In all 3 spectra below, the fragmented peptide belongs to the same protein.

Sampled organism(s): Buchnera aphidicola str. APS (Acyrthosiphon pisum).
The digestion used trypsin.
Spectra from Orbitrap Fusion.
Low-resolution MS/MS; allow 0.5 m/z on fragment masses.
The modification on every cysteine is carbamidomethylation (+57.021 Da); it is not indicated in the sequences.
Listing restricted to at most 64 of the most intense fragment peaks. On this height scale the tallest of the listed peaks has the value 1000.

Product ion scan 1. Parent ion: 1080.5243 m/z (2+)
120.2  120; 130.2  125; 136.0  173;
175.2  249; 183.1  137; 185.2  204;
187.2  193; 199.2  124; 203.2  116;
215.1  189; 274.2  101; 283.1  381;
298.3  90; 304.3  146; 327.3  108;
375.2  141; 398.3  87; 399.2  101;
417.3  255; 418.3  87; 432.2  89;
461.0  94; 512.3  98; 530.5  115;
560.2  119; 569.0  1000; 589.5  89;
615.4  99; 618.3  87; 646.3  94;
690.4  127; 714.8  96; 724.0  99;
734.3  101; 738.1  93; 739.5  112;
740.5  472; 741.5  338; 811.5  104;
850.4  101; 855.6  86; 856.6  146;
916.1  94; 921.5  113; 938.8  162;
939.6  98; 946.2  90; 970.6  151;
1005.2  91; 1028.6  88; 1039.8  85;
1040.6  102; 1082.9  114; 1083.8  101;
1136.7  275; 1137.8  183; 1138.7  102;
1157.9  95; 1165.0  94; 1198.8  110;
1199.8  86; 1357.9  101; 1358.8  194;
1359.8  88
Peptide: DVTTGDTLCDLNDPIILER
Confidence in the match: firm, 99%
Other candidates: -
Fragment matches: y1+ 175.2; a2+ 187.2; b2+ 215.1; y2+ 304.3; b4-H2O+ 399.2; y3+ or b4+ 417.3; y4+ 530.5; b7+ 690.4; y6+ 740.5; y7+ 855.6

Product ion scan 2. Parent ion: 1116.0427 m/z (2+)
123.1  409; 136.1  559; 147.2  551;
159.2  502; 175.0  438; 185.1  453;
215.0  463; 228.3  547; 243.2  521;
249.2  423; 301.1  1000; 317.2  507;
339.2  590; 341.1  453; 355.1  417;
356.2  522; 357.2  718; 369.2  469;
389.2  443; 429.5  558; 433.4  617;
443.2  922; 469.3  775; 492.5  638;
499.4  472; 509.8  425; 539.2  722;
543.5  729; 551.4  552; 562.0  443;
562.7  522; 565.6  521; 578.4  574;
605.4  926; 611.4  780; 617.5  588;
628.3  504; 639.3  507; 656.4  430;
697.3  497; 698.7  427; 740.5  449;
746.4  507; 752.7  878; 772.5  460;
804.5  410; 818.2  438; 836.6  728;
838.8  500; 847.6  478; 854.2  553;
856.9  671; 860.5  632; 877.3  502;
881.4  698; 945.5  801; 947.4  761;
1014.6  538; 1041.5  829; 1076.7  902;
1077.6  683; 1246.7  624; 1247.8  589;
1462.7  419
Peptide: WNQNLIESAVESNEDLLEK
Confidence in the match: firm, 99%
Other candidates: -
Fragment matches: y1+ 147.2; b2+ 301.1; y3+ 389.2; y5+ 617.5; b5-NH3+ 639.3; b5+ 656.4; y6+ 746.4; y7+ 860.5; b7-NH3+ 881.4; y8+ 947.4; y9+ 1076.7; y9+ isotope 1077.6; y11+ 1246.7; y11+ isotope 1247.8; y13+ 1462.7

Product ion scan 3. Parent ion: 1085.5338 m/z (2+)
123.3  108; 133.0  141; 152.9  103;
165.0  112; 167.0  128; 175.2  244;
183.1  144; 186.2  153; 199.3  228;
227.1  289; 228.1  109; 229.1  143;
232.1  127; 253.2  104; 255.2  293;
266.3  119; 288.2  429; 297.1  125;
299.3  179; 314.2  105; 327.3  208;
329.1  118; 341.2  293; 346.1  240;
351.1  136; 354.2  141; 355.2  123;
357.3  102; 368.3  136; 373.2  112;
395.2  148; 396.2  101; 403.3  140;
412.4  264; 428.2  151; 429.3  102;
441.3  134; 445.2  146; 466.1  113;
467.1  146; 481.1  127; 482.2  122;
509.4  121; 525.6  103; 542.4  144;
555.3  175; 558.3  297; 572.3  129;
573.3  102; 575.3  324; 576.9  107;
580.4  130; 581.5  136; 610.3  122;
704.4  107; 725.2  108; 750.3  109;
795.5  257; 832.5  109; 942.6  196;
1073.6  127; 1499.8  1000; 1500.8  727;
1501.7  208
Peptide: IINACVPLSEMFGYATDLR
Confidence in the match: firm, 99%
Other candidates: -
Fragment matches: y1+ 175.2; a2+ 199.3; b2+ 227.1; y2+ 288.2; b3+ 341.2; b4-NH3+ 395.2; y3+ 403.3; b4+ 412.4; b5-NH3+ 555.3; y5-NH3+ 558.3; b5+ 572.3; y5+ 575.3; y7+ 795.5; y8+ 942.6; y9+ 1073.6; y13+ 1499.8; y13+ isotope 1500.8

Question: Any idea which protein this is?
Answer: Elongation factor G (fusA, P57593).

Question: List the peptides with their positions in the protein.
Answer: WNQNLIESAVESNEDLLEK (218-236), DVTTGDTLCDLNDPIILER (390-408), IINACVPLSEMFGYATDLR (651-669).

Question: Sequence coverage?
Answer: 57 of its 702 residues (8%).